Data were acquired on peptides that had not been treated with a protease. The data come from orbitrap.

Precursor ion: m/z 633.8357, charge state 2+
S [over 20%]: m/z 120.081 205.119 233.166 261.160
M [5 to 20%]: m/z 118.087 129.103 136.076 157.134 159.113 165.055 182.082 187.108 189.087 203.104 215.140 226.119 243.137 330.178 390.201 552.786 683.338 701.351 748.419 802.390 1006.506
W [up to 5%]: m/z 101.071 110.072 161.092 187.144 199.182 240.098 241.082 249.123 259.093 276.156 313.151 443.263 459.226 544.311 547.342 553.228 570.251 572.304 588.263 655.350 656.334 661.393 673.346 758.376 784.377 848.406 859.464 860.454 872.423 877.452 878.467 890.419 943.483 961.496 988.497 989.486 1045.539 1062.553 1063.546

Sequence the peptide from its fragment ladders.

Taking the precursor at m/z 633.8357 with its charge of 2+, we get a neutral mass of 1265.657 Da.

y-ion series, C-terminus onward, starting at 19.018 (water plus a proton):
y1 118.087: +99.069 = V
y2 205.119: +87.032 = S
y(n) 547.342: +342.223 = a gap (residues unknown)
y(n) 661.393: +114.051 = N
y(n) 748.419: +87.026 = S
y(n) 877.452: +129.033 = E
y(n) 1006.506: +129.054 = E
Subtract the last y ion from the whole peptide (MH+): 260.16 = a gap consistent with F + L/I

b ions in order from the N-terminus, measured from a proton (1.007):
b2 261.160: +260.153 = a gap consistent with F + L/I
b3 390.201: +129.041 = E
b(n) 848.406: +458.205 = a gap (residues unknown)
b(n) 961.496: +113.090 = L/I
b(n) 1062.553: +101.057 = T
End of the b ladder to MH+ - H2O: 186.10 = a gap consistent with S + V

The complement of y 547.342 lies 128.08 from b 848.406: K

Sequence with mass gaps: [260.153 Da]EESNKLTSV. L stands for leucine or isoleucine, which have the same mass.

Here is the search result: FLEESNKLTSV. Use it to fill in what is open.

260.153: FL, 260.152 by calculation
The peptide's calculated mass is 1265.650 Da.

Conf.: 99%
Annotated peaks: 233.166 is a2 | 120.081 is Imm-F | 261.160 is b2 | 205.119 is y2 | 1006.506 is y9 | 118.087 is y1 | 189.087 is int TS | 390.201 is b3 | 215.140 is int LT | 748.419 is y7 | 187.108 is y2-H2O | 330.178 is int SNK | 943.483 is b8-H2O | 443.263 is int SNKL | 588.263 is b5-H2O | 961.496 is b8 | 241.082 is int EE-H2O | 161.092 is int TS-CO | 988.497 is y9-H2O | 989.486 is y9-NH3 | 259.093 is int EE | 877.452 is y8 | 661.393 is y6 | 1062.553 is b9 | 859.464 is y8-H2O | 1045.539 is b9-NH3 | 848.406 is b7 | 547.342 is y5 | 187.144 is int LT-CO